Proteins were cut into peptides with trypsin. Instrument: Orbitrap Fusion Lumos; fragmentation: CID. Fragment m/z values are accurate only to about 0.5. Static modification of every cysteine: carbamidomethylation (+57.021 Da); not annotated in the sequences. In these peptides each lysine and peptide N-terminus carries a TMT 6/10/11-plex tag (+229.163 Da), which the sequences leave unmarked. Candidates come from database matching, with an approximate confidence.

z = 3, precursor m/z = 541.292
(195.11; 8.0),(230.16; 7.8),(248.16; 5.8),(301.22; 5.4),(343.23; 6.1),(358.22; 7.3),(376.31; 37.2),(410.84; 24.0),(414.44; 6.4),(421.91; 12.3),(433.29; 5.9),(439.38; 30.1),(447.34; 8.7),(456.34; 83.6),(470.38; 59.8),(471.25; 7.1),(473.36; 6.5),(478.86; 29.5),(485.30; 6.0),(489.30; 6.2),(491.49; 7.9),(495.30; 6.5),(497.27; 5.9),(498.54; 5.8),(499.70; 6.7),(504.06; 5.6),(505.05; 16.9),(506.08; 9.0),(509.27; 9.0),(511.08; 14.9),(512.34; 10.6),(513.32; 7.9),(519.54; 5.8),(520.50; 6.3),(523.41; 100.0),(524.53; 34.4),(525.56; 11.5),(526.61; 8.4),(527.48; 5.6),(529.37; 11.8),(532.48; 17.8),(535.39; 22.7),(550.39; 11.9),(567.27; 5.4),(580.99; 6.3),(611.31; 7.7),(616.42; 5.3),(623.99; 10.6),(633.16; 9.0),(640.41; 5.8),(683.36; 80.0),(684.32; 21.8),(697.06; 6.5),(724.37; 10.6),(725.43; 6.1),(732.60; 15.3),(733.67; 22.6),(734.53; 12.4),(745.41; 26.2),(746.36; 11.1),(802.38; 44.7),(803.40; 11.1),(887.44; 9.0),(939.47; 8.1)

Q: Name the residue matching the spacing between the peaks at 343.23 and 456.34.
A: A difference of 113.11 is observed; it matches leucine or isoleucine (L/I), residue mass 113.08.

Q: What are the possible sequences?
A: {"IICEGHCFK": "almost certain, 99%"}

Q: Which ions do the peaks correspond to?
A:
- 343.23: b(1)
- 358.22: y(1)-H2O
- 376.31: y(1)
- 410.84: y(4)++
- 439.38: y(5)++
- 456.34: b(2)
- 470.38: b(6)++
- 523.41: y(2)
- 524.53: y(2) isotope
- 535.39: p-H2O+++
- 550.39: b(7)++
- 616.42: b(3)
- 623.99: b(8)++
- 640.41: y(8)++
- 683.36: y(3)
- 684.32: y(3) isotope
- 745.41: b(4)
- 746.36: b(4) isotope
- 802.38: b(5)
- 803.40: b(5) isotope
- 939.47: b(6)

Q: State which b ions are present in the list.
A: b1, b2, b3, b4, b5, b6, b7 and b8.